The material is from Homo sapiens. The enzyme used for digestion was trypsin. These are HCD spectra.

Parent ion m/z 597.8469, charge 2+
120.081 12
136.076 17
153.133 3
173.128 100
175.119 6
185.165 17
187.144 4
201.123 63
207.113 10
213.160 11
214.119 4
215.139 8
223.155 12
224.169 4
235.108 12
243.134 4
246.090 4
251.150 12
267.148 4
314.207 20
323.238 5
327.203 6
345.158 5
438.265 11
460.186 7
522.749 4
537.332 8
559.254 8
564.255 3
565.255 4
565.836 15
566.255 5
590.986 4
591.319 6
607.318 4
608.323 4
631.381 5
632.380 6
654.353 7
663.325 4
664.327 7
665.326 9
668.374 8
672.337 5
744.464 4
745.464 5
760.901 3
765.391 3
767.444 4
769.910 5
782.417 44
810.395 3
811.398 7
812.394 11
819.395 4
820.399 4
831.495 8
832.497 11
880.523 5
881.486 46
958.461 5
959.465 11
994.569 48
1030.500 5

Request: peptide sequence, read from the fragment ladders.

The precursor ion at m/z 597.8469 carries charge 2+, so its neutral mass is 1193.679 Da.

y ions: C-terminus first, starting mass water plus a proton (19.018):
y1 153.133: +134.115 = K(+6.02)
y2 224.169: +71.036 = A
y3 323.238: +99.069 = V
y4 438.265: +115.027 = D
y5 537.332: +99.067 = V
y6 668.374: +131.042 = M
y7 782.417: +114.043 = N
y8 881.486: +99.069 = V
y9 994.569: +113.083 = L/I
From: last y ion; to: whole peptide (MH+); difference: 200.12 = maybe L/I + S, or T + V; order not shown

Starting from a proton (1.007), the b series reads from the N-terminus:
b2 201.123: +200.116 = maybe L/I + S, or T + V; order not shown
b3 314.207: +113.084 = L/I

These steps get as far as <200.116>LVNMVDVAK(+6.02), leaving the gaps open. I and L are not distinguished.

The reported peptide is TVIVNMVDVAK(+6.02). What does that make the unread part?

TV accounts for the 200.116 gap (calc. 200.116).
The whole peptide comes to 1193.679 Da, against 1193.679 measured.

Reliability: very strong
Ions assigned: a2 173.13 | b2 201.12 | y9 994.57 | y8 881.49 | y7 782.42 | b3 314.21 | internal VI-28 185.17 | internal VI 213.16 | y4 438.27 | y5 537.33 | y6 668.37 | internal NMVD 460.19 | internal IVN 327.20 | internal VNM 345.16 | y3 323.24 | y2 224.17 | internal VN 214.12 | internal NM 246.09 | y7-17 765.39 | y1 153.13